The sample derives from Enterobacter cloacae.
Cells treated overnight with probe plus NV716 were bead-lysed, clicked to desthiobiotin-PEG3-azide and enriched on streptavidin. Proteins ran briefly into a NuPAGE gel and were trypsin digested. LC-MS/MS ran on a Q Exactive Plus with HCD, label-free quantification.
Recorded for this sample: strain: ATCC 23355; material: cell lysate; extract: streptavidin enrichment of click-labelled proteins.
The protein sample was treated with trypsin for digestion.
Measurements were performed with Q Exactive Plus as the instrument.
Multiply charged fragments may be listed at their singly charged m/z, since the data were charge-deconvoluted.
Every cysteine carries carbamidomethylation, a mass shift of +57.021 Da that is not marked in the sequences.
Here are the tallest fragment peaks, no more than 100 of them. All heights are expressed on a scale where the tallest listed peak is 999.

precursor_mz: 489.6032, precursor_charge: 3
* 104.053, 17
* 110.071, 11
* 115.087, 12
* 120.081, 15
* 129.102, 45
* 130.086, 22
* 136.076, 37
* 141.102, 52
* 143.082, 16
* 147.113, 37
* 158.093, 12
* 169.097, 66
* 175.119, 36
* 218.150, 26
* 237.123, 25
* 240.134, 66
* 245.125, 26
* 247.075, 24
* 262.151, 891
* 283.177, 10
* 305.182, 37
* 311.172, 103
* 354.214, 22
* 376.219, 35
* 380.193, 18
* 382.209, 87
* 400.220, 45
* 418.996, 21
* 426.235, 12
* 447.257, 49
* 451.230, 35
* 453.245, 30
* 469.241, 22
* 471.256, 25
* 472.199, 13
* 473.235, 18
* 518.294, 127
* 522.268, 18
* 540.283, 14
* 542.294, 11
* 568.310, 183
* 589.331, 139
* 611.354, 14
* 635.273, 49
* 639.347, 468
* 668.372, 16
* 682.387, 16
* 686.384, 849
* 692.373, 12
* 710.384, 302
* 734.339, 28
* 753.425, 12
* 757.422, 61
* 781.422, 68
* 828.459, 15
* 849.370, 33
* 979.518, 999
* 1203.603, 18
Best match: KEAAPAAAAPAAAASAK
Match confidence: almost certain, 99%
Mods: none
Molecular formula: C63H107N19O21
Calculated mass: 1465.7889 Da
Precursor mass error: -0.8 ppm
Explained intensity: 55%
Source protein: Acetyltransferase component of pyruvate dehydrogenase complex (aceF, A0A7H8U924)
Location: 91-107
Observed mass: 1465.788 Da
Residues whose order the peaks leave open: K1-A4, P5-A6
What each peak is:
- int. AA-CO, 115.087
- y1-H2O, 129.102
- y1-NH3, 130.086
- int. AP-CO, 141.102
- int. AA, 143.082
- y1, 147.113
- int. AP, 169.097
- y2, 218.150
- b2-H2O, 240.134
- y3, 305.182
- b3-H2O, 311.172
- y4, 376.219
- b4-H2O, 382.209
- b4, 400.220
- y5, 447.257
- int. PAAAAS, 469.241
- y6, 518.294
- b6, 568.310
- y7, 589.331
- a7, 611.354
- b7, 639.347
- y8-H2O, 668.372
- a8, 682.387
- y8, 686.384
- b8-H2O, 692.373
- b8, 710.384
- a9, 753.425
- y9, 757.422
- b9, 781.422
- y10, 828.459